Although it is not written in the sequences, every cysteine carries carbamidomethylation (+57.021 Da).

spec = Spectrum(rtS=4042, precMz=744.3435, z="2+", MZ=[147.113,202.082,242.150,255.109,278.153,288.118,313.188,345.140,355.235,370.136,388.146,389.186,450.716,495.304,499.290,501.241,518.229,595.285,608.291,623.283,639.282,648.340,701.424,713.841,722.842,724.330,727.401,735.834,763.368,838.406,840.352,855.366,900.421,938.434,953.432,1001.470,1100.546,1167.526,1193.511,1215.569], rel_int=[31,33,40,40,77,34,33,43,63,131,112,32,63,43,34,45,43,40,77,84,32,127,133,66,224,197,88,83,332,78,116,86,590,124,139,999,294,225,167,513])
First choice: (carb)-GTADVTHDLQEMK
Confidence in the match: 85%
Modified residues: carbamylation on the N-terminus
Explained intensity: 72%
Backbone bonds with an ion: 10 of 12
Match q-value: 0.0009
Protein match: Solute carrier family 2, facilitated glucose transporter member 1 (SLC2A1, P11166)
Measured neutral mass: 1486.672 Da
Stretches of unproven order: G1-T2, Q10-E11
Identified fragments: y1 (147.113), y2 (278.153), y5 (648.340), y6 (763.368), y7 (900.421), y7++ (450.716), y8 (1001.470), y8++ (501.241), y9 (1100.546), y10 (1215.569), y10++ (608.291), b2 (202.082), b4 (388.146), b8 (840.352), b9 (953.432), y3-H2O (389.186), y4-NH3 (518.229), b3-H2O (255.109), b4-H2O (370.136), b11-NH3 (1193.511), p-NH3++ (735.834), internal LQ (242.150), internal TAD (288.118)

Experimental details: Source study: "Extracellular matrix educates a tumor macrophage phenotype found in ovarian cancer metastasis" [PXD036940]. The sample was prepared from Homo sapiens. The sample: clinical group: ovarian cancer metastasis; extract: ECM enrichment, urea solubilization, trypsin digest. The proteins underwent trypsin digestion. Data were collected on Q Exactive.